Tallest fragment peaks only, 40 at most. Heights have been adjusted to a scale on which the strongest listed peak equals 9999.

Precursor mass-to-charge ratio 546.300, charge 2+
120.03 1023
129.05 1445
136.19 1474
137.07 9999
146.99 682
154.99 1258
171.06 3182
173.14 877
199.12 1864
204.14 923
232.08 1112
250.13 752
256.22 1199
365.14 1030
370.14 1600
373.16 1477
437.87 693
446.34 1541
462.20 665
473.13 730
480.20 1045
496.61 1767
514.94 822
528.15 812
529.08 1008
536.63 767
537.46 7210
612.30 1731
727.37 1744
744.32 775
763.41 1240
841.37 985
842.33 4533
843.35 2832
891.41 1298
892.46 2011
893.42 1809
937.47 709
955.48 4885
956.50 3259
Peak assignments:
| m/z | ion |
|---|---|
| 154.99 | y1 +K[Label:13C(6)15N(2)] |
| 256.22 | y2 +T |
| 370.14 | y3 +N |
| 612.30 | y5 +LE |
| 727.37 | y6 +D |
| 842.33 | y7 +D |
| 955.48 | y8 +L |
| 250.13 | b2 +K[Label:13C(6)15N(2)]L |
| 365.14 | b3 +D |
| 480.20 | b4 +D |
| 137.07 | y1-18 |
| 232.08 | b2-18 |
| 462.20 | b4-18 |
| 537.46 | precursor-18(2+) |
| 843.35 | y7 iso1 |
| 956.50 | y8 iso1 |
First choice: K[Label:13C(6)15N(2)]LDDLENTK[Label:13C(6)15N(2)] (prob. 99%)
Mods: a heavy SILAC label on K1 and a heavy SILAC label on K9
Matched intensity: 60%
Bond coverage: 7 of 8
From protein: Structural maintenance of chromosomes protein 1 (SMC1, P32908)
Neutral mass: 1090.585 Da
Order taken from the database: L5-E6

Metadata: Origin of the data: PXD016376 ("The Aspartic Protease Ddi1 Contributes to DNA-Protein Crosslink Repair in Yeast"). The sample is from Saccharomyces cerevisiae. The study asks whether the conserved aspartic protease Ddi1 helps repair DNA-protein crosslinks in budding yeast. Chromatin from yeast lacking WSS1 and DDI1, complemented with either wild-type DDI1 or the protease-dead ddi1-D220A and treated with hydroxyurea, was compared by SILAC proteomics. Sample conditions: material: chromatin fraction. Digestion enzyme: trypsin. Mass spectrometer Orbitrap Fusion, fragmentation HCD. Low-resolution MS/MS; allow 0.5 m/z on fragment masses.